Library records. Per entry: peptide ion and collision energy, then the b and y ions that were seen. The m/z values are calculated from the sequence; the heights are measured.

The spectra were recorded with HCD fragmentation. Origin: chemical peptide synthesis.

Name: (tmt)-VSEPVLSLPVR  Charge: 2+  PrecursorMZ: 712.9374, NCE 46
(175.119, 69%) y1
(274.187, 4%) y2
(329.239, 49%) b1
(371.240, 35%) y3
(416.271, 39%) b2
(484.324, 11%) y4
(545.313, 100%) b3
(571.356, 9%) y5
(642.366, 27%) b4
(684.440, 8%) y6
(741.434, 53%) b5
(783.509, 3%) y7
(854.518, 15%) b6
(880.561, 41%) y8
(941.551, 10%) b7
(1009.604, 3%) y9
(1054.635, 1%) b8
(1096.636, 12%) y10

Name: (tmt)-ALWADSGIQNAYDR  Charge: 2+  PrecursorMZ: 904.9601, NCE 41
(175.119, 71%) y1
(290.146, 6%) y2
(301.207, 100%) b1
(414.291, 58%) b2
(453.209, 6%) y3
(524.246, 9%) y4
(600.371, 20%) b3
(638.289, 6%) y5
(671.408, 10%) b4
(766.348, 4%) y6
(786.435, 22%) b5
(873.467, 7%) b6
(879.432, 2%) y7
(930.488, 25%) b7
(936.453, 5%) y8
(1023.485, 36%) y9
(1043.572, 6%) b8
(1138.512, 5%) y10
(1171.631, 2%) b9
(1209.549, 7%) y11
(1395.629, 6%) y12
(1508.713, 3%) y13
(1634.801, 1%) b13

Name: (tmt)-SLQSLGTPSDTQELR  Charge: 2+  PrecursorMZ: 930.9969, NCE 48
(175.119, 68%) y1
(288.203, 58%) y2
(317.202, 100%) b1
(417.246, 4%) y3
(430.286, 50%) b2
(545.304, 7%) y4
(558.345, 55%) b3
(645.377, 37%) b4
(646.352, 45%) y5
(758.461, 13%) b5
(815.482, 19%) b6
(916.530, 7%) b7
(945.464, 7%) y8
(1303.649, 2%) y12

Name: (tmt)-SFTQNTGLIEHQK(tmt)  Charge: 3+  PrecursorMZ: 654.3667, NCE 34
(317.202, 6%) b1
(321.200, 71%) y3²⁺
(376.276, 65%) y1
(385.722, 18%) y4²⁺
(442.264, 24%) y5²⁺
(464.271, 10%) b2
(498.806, 10%) y6²⁺
(504.334, 100%) y2
(527.316, 10%) y7²⁺
(565.318, 15%) b3
(577.840, 7%) y8²⁺
(634.862, 3%) y9²⁺
(641.393, 79%) y3
(693.377, 26%) b4
(729.383, 13%) b11²⁺
(749.415, 3%) y11²⁺
(770.436, 62%) y4
(793.412, 13%) b12²⁺
(807.420, 19%) b5
(822.949, 3%) y12²⁺
(883.520, 26%) y5
(908.468, 12%) b6
(965.489, 59%) b7
(996.604, 3%) y6
(1053.625, 9%) y7
(1078.573, 50%) b8
(1154.673, 2%) y8
(1191.657, 15%) b9
(1268.716, 2%) y9
(1320.700, 17%) b10

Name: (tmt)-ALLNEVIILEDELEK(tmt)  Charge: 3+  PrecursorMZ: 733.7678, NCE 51
(301.207, 31%) b1
(376.276, 25%) y1
(414.291, 49%) b2
(505.318, 19%) y2
(527.375, 40%) b3
(618.402, 7%) y3
(641.418, 56%) b4
(747.445, 3%) y4
(770.461, 100%) b5
(862.472, 2%) y5
(869.529, 31%) b6
(982.613, 5%) b7
(991.515, 1%) y6

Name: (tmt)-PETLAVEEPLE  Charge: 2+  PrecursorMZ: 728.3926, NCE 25
(148.060, 2%) y1
(261.145, 8%) y2
(358.197, 100%) y3
(487.240, 6%) y4
(616.282, 2%) y5
(670.397, 5%) b4
(741.434, 16%) b5
(840.503, 23%) b6
(969.545, 17%) b7
(1098.588, 84%) b8

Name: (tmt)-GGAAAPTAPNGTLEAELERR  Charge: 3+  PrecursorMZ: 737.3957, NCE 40
(166.114, 8%) y2²⁺
(175.119, 27%) y1
(287.177, 5%) y4²⁺
(331.220, 8%) y2
(344.213, 4%) b2
(387.217, 5%) y6²⁺
(415.250, 17%) b3
(451.738, 1%) y7²⁺
(486.287, 56%) b4
(508.280, 2%) y8²⁺
(557.324, 100%) b5
(558.804, 1%) y9²⁺
(573.347, 3%) y4
(587.315, 3%) y10²⁺
(644.336, 2%) y11²⁺
(654.377, 3%) b6
(692.863, 12%) y12²⁺
(702.389, 1%) y5
(728.381, 4%) y13²⁺
(755.425, 22%) b7
(773.426, 5%) y6
(826.462, 19%) b8
(862.950, 1%) y16²⁺
(902.469, 3%) y7
(962.498, 1%) y19²⁺
(1015.553, 2%) y8
(1018.534, 3%) b19²⁺
(1116.601, 1%) y9
(1173.622, 2%) y10
(1287.665, 2%) y11
(1384.718, 4%) y12
(1637.833, 1%) b16

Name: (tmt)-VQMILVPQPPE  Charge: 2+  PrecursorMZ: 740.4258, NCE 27
(245.113, 9%) y2
(342.166, 100%) y3
(457.297, 3%) b2
(567.277, 9%) y5
(588.338, 2%) b3
(701.422, 7%) b4
(814.506, 16%) b5
(913.574, 47%) b6
(1138.686, 27%) b8

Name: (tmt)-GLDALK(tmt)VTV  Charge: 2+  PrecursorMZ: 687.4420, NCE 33
(287.192, 10%) b1
(400.276, 14%) b2
(515.303, 81%) b3
(528.845, 63%) b6²⁺
(578.379, 100%) b7²⁺
(586.340, 11%) b4
(628.903, 67%) b8²⁺
(675.460, 14%) y4
(699.424, 18%) b5
(788.544, 8%) y5
(859.581, 54%) y6
(974.608, 11%) y7
(1087.692, 4%) y8

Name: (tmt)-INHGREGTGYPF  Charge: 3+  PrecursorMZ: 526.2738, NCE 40
(166.086, 3%) y1
(263.139, 100%) y2
(297.682, 2%) b3²⁺
(326.192, 3%) b4²⁺
(343.254, 11%) b1
(404.243, 7%) b5²⁺
(457.297, 12%) b2
(468.764, 3%) b6²⁺
(497.275, 3%) b7²⁺
(547.799, 10%) b8²⁺
(576.310, 76%) b9²⁺
(594.356, 7%) b3
(651.378, 5%) b4
(657.841, 13%) b10²⁺
(1151.612, 7%) b9

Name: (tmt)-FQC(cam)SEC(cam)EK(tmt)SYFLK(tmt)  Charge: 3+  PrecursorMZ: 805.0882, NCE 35
(376.276, 100%) y1
(377.239, 33%) b1
(489.360, 37%) y2
(505.297, 27%) b2
(622.394, 47%) y6²⁺
(636.428, 36%) y3
(665.328, 16%) b3
(686.916, 11%) y7²⁺
(764.370, 24%) b8²⁺
(766.931, 29%) y8²⁺
(807.886, 25%) b9²⁺
(874.968, 24%) y10²⁺
(881.402, 25%) b5
(886.524, 37%) y5
(889.418, 30%) b10²⁺
(954.984, 25%) y11²⁺
(962.952, 41%) b11²⁺
(1019.013, 39%) y12²⁺
(1019.494, 57%) b12²⁺
(1041.433, 12%) b6
(1170.476, 27%) b7
(1243.781, 8%) y6

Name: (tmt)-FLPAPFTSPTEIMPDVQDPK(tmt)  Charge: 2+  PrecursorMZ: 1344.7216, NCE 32
(376.276, 3%) y1
(377.239, 15%) b1
(473.328, 100%) y2
(490.323, 30%) b2
(587.375, 2%) b3
(588.355, 5%) y3
(658.413, 17%) b4
(716.414, 3%) y4
(815.482, 6%) y5
(902.534, 3%) b6
(1003.581, 3%) b7
(1016.019, 2%) y16²⁺
(1027.562, 10%) y7
(1090.613, 6%) b8
(1100.064, 3%) y18²⁺
(1156.606, 1%) y19²⁺
(1158.603, 4%) y8
(1271.687, 1%) y9
(1417.756, 1%) b11
(1530.841, 2%) b12
(1598.830, 2%) y12
(1661.881, 2%) b13

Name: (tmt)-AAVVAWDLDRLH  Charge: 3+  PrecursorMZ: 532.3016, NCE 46
(156.077, 26%) y1
(269.161, 7%) y2
(301.207, 20%) b1
(372.244, 77%) b2
(425.262, 11%) y3
(471.313, 100%) b3
(540.289, 7%) y4
(570.381, 43%) b4
(641.418, 13%) b5
(653.373, 14%) y5
(768.400, 14%) y6
(942.525, 1%) b7
(954.479, 3%) y7
(1025.516, 2%) y8

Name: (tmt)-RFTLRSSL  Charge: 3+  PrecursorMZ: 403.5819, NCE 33
(132.102, 100%) y1
(193.639, 100%) b1²⁺
(219.134, 43%) y2
(267.173, 10%) b2²⁺
(288.179, 6%) y5²⁺
(306.166, 4%) y3
(317.697, 26%) b3²⁺
(374.239, 47%) b4²⁺
(386.271, 6%) b1
(452.290, 12%) b5²⁺
(462.267, 90%) y4
(495.806, 10%) b6²⁺
(539.322, 10%) b7²⁺
(575.351, 77%) y5
(676.399, 39%) y6
(747.471, 6%) b4
(823.467, 22%) y7